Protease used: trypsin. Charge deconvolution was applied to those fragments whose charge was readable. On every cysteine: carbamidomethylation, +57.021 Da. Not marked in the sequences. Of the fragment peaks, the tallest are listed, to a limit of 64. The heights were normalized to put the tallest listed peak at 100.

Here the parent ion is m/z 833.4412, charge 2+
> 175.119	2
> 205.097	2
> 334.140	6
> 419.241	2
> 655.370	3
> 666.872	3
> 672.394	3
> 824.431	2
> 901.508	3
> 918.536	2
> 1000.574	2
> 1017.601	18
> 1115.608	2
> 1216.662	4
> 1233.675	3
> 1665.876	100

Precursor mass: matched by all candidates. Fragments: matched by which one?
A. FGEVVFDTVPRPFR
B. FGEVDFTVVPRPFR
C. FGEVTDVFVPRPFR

Option C. Totals of matched b and y ions: 7 for A, 7 for B and 9 for C.

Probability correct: 99%
Matched peaks: 1665.876 [precursor], 1017.601 [y8], 334.140 [b3], 655.370 [y5-NH3], 666.872 [y11++], 672.394 [y5], 1233.675 [y10], 901.508 [y7-NH3], 175.119 [y1], 205.097 [b2], 419.241 [y3], 1000.574 [y8-NH3], 824.431 [precursor-H2O++], 1115.608 [y9-NH3], 918.536 [y7]